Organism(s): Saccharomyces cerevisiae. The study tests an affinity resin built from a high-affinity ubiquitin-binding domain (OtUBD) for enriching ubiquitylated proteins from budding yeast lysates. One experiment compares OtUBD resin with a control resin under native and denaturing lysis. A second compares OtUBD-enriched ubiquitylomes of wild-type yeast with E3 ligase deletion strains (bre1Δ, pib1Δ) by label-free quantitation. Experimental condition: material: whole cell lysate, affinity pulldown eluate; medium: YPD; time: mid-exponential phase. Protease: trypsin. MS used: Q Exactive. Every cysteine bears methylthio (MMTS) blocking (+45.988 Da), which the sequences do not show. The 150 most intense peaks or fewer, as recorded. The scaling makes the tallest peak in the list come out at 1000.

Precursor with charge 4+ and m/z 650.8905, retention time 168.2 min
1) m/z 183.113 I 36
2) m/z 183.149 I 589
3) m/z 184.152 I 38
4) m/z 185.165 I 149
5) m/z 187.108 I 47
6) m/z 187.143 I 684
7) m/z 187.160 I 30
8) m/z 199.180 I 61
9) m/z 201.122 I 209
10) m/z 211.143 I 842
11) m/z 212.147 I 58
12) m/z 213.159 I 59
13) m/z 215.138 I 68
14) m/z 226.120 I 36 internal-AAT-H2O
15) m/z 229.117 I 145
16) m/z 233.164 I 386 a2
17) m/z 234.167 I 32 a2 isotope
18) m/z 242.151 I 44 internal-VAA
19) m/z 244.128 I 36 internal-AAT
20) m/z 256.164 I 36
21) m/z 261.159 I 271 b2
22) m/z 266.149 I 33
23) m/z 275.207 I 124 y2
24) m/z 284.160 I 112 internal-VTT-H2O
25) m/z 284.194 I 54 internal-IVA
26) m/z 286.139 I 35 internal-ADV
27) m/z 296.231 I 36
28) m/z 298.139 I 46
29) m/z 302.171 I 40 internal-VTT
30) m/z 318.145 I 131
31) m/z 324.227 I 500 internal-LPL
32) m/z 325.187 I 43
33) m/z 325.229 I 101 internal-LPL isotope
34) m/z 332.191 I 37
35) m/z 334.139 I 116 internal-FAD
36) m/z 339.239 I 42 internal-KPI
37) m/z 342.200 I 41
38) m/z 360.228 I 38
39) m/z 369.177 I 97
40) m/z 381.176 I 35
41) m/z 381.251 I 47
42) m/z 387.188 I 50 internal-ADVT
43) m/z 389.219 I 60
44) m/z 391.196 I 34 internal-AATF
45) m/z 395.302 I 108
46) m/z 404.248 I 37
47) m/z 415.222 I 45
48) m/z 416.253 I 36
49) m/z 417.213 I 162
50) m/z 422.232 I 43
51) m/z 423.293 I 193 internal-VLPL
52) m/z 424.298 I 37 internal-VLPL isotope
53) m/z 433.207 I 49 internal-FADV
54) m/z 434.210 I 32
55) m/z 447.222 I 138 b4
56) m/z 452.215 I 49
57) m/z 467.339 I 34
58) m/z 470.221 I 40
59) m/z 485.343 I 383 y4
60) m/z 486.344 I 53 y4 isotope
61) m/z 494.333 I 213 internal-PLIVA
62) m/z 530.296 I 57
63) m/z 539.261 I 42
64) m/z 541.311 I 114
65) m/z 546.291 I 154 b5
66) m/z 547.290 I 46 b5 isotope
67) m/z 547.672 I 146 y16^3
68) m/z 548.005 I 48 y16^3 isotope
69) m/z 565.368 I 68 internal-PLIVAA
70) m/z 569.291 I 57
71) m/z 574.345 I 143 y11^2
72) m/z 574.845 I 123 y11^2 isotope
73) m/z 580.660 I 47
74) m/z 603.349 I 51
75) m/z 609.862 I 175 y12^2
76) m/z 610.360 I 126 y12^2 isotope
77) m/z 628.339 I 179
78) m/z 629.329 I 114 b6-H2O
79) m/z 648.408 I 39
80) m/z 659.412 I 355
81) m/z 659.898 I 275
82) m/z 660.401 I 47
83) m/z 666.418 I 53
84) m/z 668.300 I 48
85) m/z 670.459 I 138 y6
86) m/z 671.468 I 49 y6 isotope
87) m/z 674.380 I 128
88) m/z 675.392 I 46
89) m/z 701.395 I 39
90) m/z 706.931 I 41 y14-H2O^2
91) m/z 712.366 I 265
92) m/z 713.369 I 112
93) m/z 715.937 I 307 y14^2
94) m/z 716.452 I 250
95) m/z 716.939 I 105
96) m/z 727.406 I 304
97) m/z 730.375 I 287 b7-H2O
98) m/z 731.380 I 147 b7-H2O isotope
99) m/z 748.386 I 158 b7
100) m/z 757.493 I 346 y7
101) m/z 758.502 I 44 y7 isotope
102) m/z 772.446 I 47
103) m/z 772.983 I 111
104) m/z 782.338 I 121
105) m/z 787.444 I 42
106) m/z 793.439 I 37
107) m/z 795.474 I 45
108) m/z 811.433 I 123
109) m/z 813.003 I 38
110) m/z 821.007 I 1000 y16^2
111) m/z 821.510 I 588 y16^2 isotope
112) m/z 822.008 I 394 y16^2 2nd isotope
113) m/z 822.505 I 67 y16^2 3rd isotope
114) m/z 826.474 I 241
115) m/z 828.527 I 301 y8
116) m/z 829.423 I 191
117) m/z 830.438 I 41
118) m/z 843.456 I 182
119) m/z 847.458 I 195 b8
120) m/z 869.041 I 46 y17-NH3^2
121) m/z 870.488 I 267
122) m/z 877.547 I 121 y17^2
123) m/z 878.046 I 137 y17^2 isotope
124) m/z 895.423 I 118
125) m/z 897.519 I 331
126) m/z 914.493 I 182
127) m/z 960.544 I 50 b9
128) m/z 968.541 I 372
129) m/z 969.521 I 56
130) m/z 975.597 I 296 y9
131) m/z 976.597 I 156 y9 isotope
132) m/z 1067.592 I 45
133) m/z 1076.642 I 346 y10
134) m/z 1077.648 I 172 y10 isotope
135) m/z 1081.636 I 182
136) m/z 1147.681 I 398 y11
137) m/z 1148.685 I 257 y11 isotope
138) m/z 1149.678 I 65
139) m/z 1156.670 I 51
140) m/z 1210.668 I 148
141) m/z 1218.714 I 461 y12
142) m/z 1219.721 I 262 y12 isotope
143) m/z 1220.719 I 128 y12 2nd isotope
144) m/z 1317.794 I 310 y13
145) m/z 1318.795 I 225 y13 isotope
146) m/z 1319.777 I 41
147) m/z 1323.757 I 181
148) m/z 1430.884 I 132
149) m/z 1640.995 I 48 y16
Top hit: LFADVTTVLPLIVAATFASGKPIKK [99%]
Mods: none; Elemental formula: C124H206N28O32; Calculated mass: 2599.5353 Da; Share of listed intensity explained: 53%; Cleavages seen: 17 of 24; Source protein: Deoxyhypusine synthase (DYS1, P38791); Protein positions: 360-384; Organism: Saccharomyces cerevisiae; Observed mass: 2599.533 Da; Residues whose order the peaks leave open: L1-F2, A3-D4, P10-L11, G20-K21, P22-I23